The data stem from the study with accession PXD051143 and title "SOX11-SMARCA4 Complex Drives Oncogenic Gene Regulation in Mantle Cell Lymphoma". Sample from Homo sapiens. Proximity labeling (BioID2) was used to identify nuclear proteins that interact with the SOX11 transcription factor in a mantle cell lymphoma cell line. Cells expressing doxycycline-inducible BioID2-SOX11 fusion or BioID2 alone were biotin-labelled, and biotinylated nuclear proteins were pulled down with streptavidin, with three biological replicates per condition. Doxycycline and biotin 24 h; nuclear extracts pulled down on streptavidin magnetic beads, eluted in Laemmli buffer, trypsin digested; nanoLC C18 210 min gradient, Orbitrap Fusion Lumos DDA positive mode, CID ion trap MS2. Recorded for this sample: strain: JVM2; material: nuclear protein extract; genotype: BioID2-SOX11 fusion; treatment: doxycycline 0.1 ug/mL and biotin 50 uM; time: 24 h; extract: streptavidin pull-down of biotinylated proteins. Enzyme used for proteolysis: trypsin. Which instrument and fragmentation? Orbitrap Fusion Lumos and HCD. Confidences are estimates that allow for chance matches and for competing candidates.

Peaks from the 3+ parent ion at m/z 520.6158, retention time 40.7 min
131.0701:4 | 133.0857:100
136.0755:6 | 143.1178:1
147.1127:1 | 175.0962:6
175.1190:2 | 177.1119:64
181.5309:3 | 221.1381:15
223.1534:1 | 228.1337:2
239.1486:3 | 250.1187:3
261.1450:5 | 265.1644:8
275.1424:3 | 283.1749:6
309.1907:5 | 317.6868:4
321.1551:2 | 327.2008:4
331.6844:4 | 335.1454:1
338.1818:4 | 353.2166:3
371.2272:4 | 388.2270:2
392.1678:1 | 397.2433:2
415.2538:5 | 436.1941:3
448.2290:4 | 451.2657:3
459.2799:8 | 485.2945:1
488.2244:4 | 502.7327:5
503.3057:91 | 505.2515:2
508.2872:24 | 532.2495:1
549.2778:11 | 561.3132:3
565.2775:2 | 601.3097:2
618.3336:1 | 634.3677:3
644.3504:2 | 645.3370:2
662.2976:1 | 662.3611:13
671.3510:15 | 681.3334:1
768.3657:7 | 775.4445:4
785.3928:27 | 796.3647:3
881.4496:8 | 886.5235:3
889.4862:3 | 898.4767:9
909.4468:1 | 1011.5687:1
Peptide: unknown
Measured neutral mass: 1558.826 Da